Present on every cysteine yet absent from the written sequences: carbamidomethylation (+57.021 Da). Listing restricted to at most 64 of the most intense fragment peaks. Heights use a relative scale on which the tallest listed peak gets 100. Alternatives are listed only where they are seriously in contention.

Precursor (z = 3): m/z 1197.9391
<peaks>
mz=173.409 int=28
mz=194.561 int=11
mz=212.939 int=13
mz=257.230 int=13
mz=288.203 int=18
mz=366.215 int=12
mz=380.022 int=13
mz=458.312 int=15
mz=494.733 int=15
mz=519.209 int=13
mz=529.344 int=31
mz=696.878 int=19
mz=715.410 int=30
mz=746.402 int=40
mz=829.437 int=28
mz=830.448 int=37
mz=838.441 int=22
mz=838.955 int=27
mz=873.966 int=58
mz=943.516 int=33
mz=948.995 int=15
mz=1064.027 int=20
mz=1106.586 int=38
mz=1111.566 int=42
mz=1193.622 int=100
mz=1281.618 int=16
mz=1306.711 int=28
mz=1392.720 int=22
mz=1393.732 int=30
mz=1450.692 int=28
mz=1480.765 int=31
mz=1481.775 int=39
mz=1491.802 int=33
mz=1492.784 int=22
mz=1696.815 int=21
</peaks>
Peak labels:
  288.203 y2 +LR
  458.312 y4 +GI
  529.344 y5 +A
  715.410 y7 +GE
  830.448 y8 +D
  943.516 y9 +L
  1106.586 y10 +Y
  1193.622 y11 +S
  1306.711 y12 +I
  1393.732 y13 +S
  1480.765 y14 +S
  1696.815 y16 +SE
  1111.566 b9
  1392.720 b12 +PAL
  696.878 b12^2
  1491.802 b13 +V
  746.402 b13^2
  838.441 b15-H2O^2
  873.966 b16-H2O^2
  1481.775 y14 iso1
Leading candidate: HLPGIW(diox)FLDPALVTTAMSESSISYLDGEAGILR - 0.35 or something else - 0.65
Neutral mass: 3590.795 Da

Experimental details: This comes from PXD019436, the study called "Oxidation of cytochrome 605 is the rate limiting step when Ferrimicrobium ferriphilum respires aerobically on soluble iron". Material from Ferrimicrobium acidiphilum DSM 19497 was analysed. Digestion of the proteins employed trypsin. Fragment spectra were generated by HCD and measured on Orbitrap Fusion.